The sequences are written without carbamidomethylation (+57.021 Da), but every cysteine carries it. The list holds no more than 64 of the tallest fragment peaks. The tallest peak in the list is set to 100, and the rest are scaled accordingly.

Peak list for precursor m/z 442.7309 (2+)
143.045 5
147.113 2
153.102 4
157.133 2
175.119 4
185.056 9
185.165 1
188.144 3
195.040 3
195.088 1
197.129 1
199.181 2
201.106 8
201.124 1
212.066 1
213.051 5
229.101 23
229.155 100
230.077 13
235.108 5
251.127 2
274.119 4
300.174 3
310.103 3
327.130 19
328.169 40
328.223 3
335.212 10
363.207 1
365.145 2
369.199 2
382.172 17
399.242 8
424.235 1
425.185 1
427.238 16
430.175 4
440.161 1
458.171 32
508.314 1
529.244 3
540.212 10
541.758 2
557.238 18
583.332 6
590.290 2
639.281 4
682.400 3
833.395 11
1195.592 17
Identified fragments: y2 +PL = 229.155, y3 +V = 328.223, b2 +DN = 230.077, b3 +P = 327.130, b4 +M = 458.171, b5 +V = 557.238, b2-H2O = 212.066, b2-NH3 = 213.051, b3-NH3 = 310.103, b4-H2O = 440.161, b5-NH3 = 540.212, b6-NH3 = 639.281, a4 = 430.175, a5 = 529.244, internal VP = 197.129, internal PM-CO = 201.106, internal PM = 229.101, internal PMV = 328.169, internal PMVV = 427.238
Matches:
1. DNPMVVPL 0.98
Formula: C39H65N9O12S
Theoretical neutral mass: 883.4473 Da
Explained intensity: 69%
Organism: Mus musculus
Precursor neutral mass: 883.447 Da
Cleavage: one end was not made by the enzyme

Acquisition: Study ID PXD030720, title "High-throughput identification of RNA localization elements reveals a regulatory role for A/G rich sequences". Biological source: Mus musculus. Experimental condition: material: RNA pull-down eluate from differentiated neuronal cell lysate; extract: desthiobiotinylated RNA affinity purification. enzyme=trypsin. These spectra were measured on Q Exactive HF. The peak lists were processed by MaxQuant, which moves fragments of known charge to their 1+ m/z.